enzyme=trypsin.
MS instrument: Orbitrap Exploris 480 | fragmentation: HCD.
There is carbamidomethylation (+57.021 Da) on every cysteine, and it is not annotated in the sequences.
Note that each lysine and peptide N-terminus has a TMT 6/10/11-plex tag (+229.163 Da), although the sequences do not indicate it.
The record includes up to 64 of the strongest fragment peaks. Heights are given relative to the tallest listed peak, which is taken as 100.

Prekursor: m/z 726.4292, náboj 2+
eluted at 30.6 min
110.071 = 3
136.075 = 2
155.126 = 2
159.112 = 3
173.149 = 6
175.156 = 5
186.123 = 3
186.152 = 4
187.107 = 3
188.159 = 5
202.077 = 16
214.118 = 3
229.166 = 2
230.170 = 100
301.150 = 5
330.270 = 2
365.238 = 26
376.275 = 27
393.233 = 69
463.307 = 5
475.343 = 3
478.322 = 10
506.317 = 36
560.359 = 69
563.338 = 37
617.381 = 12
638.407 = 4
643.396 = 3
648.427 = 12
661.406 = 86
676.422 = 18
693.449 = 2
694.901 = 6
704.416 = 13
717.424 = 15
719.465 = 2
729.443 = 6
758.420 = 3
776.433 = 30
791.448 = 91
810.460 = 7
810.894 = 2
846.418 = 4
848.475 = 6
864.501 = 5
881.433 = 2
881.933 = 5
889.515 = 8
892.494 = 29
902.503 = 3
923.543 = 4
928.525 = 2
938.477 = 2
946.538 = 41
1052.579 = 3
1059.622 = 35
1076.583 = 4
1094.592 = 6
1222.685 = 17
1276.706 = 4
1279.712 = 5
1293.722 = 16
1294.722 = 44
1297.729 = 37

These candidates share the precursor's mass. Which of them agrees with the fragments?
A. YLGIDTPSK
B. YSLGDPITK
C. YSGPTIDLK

The peptide is YLGIDTPSK (A). The counts of b and y ions that match are 15 for A, 4 for B and 5 for C.

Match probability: 99%
Peak identities: 136.075 [imm. Y] | 230.170 [intact tag] | 365.238 [a1] | 376.275 [y1] | 393.233 [b1] | 463.307 [y2] | 478.322 [a2] | 506.317 [b2] | 560.359 [y3] | 563.338 [b3] | 643.396 [y4-H2O] | 648.427 [a4] | 661.406 [y4] | 676.422 [b4] | 717.424 [precursor-H2O++] | 758.420 [y5-H2O] | 776.433 [y5] | 791.448 [b5] | 864.501 [a6] | 889.515 [y6] | 892.494 [b6] | 928.525 [y7-H2O] | 946.538 [y7] | 1059.622 [y8] | 1076.583 [b8]